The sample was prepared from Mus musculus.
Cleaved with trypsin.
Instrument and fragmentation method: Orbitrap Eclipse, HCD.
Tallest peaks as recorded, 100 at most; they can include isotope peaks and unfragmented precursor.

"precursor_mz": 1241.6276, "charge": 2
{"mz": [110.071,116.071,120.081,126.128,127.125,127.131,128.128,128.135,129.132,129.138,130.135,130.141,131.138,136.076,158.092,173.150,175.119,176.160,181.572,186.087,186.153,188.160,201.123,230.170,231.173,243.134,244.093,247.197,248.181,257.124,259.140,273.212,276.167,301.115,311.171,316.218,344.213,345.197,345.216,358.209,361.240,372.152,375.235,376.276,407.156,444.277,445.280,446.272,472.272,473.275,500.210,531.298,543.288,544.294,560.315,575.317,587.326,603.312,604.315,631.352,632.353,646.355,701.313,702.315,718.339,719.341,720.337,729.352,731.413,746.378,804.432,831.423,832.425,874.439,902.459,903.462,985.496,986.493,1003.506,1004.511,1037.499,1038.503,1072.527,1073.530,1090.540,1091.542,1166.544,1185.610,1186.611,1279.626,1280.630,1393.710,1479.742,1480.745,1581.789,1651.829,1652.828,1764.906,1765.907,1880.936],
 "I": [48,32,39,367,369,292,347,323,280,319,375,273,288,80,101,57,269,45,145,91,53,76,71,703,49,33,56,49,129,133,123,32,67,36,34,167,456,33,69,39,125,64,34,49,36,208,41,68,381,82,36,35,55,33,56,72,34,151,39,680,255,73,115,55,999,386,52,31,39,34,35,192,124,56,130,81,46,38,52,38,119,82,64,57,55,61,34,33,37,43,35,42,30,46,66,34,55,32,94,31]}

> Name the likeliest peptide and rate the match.
[TMT6plex]-NQMDIATSLLEYGADANAVTR (very strong, 99%)

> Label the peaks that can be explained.
718.339: b4
230.170: whole tag
631.352: y6
344.213: b1
719.341: b4 iso1
472.272: b2
130.135: tag reporter
127.125: tag reporter
126.128: tag reporter
128.128: tag reporter
128.135: tag reporter
129.138: tag reporter
127.131: tag reporter
131.138: tag reporter
129.132: tag reporter
130.141: tag reporter
175.119: y1
632.353: y6 iso1
444.277: a2
831.423: b5
316.218: a1
603.312: b3
257.124: internal ANA
902.459: b6
832.425: b5 iso1
259.140: y2-NH3
1037.499: y10
701.313: b4-NH3
158.092: y1-NH3
186.087: internal AN
1038.503: y10 iso1
473.275: b2 iso1
903.462: b6 iso1
136.076: Imm-Y
575.317: a3
201.123: internal SL
345.216: b1 iso1
446.272: y4
276.167: y2
1072.527: b8-H2O
372.152: internal ADAN
1091.542: b8 iso1
1073.530: b8-H2O iso1
244.093: internal GAD
874.439: y9
560.315: y5
543.288: y5-NH3
702.315: b4-NH3 iso1
1652.828: y16 iso1
1090.540: b8
1003.506: b7
231.173: whole tag iso1
1480.745: y14 iso1
985.496: b7-H2O
1279.626: y12
445.280: a2 iso1
358.209: y3-NH3
604.315: b3 iso1
1004.511: b7 iso1
986.493: b7-H2O iso1
1186.611: b9-H2O iso1
407.156: internal YGAD
301.115: internal DAN
1280.630: y12 iso1
746.378: y7
1651.829: y16
375.235: y3
1166.544: y11
1185.610: b9-H2O
544.294: y5-NH3 iso1
243.134: internal LE
1764.906: y17
729.352: y7-NH3
1479.742: y14

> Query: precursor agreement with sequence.
Compared with the calculated m/z (1241.6259), the error amounts to +1.4 ppm.

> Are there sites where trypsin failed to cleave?
None present.

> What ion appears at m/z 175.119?
The m/z 175.119 peak is y1, meaning the last residue (R), charge 1+.

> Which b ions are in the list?
b1, b2, b3, b4, b5, b6, b7 and b8.